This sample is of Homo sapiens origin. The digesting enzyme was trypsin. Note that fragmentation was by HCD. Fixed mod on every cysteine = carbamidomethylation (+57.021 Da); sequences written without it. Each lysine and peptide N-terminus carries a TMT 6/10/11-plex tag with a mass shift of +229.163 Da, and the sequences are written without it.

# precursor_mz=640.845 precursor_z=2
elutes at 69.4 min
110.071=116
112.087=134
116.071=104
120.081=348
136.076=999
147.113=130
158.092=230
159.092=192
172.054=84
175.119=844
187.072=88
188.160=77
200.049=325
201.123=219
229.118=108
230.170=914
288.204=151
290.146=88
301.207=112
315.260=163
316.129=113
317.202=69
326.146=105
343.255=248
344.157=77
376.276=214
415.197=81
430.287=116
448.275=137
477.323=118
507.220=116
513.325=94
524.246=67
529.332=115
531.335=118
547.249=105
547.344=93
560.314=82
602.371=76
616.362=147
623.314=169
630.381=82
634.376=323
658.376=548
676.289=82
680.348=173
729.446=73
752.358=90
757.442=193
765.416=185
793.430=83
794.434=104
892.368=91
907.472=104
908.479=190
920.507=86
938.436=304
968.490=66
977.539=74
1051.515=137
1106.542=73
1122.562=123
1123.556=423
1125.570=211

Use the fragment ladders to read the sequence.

The precursor has m/z 640.845 and charge 2+, which gives a neutral mass of 1279.675 Da.

Reading the y ions from the C-terminus, with water plus a proton (19.018) as the start:
y1 175.119: +156.101 = R
y ion 524.246: +349.127 = tentatively W + Y, order unknown
y ion 623.314: +99.068 = V
y ion 752.358: +129.044 = E
y ion 938.436: +186.078 = W
MH+ exceeds the last y ion by 342.25, corresponding to L/I with the terminal +229.16

b series | from N-terminus | start H+ (1.007):
b1 343.255: +342.248 = L/I with the terminal +229.16
b2 529.332: +186.077 = W
b3 658.376: +129.044 = E
b4 757.442: +99.066 = V
b5 920.507: +163.065 = Y
Final b -> MH+ less water: 342.17 = tentatively R + W, order unknown

Joining the ladders at b 920.507 and y 175.119: 186.06 = tentatively W, or A + D, or E + G, order unknown

Together the steps give LWEVY[186.06 Da]R, with each open stretch written as its mass. L is written for L/I.

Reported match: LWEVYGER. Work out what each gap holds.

Gap 186.06 -> GE (186.064)
The peptide's calculated mass is 1279.676 Da.

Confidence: 99%
Identified fragments: 112.087 [immonium R-NH3], 136.076 [immonium Y], 158.092 [y1-NH3+], 159.092 [immonium W], 175.119 [y1+], 230.170 [intact tag], 315.260 [a1+], 343.255 [b1+], 344.157 [y3-NH3+], 415.197 [internal-WEV], 507.220 [y4-NH3+], 524.246 [y4+], 529.332 [b2+], 623.314 [y5+], 630.381 [a3+], 658.376 [b3+], 729.446 [a4+], 752.358 [y6+], 757.442 [b4+], 920.507 [b5+], 938.436 [y7+]